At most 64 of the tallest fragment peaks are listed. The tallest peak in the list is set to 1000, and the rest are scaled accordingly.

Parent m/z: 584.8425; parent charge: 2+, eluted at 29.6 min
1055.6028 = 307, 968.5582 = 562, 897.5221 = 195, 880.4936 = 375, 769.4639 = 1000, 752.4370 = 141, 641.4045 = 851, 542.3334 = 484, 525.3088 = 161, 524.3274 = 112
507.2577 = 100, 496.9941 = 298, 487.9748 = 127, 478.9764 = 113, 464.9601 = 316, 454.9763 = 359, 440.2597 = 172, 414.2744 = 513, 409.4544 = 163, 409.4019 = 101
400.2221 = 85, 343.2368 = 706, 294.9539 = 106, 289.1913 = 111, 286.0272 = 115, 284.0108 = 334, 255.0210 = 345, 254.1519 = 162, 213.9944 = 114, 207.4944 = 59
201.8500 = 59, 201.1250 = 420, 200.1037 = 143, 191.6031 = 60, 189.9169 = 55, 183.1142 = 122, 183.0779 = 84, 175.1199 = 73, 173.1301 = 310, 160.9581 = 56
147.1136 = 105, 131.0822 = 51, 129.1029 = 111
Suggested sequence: LSAQQVQAPVK
Match confidence: 0.99
Mods: none; Chemical formula: C51H89N15O16; Calculated monoisotopic mass: 1167.6612 Da; Backbone bonds with an ion: 8 of 10; Protein match: Protein-arginine deiminase type-4 (PADI4, Q9UM07); Organism: Homo sapiens; Neutral mass: 1167.670 Da
Fragment matches: 769.4639 = y7, 641.4045 = y6, 343.2368 = y3, 968.5582 = y9, 414.2744 = y4, 542.3334 = y5, 201.1250 = b2, 880.4936 = y8-NH3, 173.1301 = a2, 897.5221 = y8, 254.1519 = b3-H2O, 525.3088 = y5-NH3, 200.1037 = internal AQ, 752.4370 = y7-NH3, 183.1142 = b2-H2O, 129.1029 = y1-H2O, 147.1136 = y1, 400.2221 = b4

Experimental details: Material from Homo sapiens was analysed. The method of fragmentation was HCD.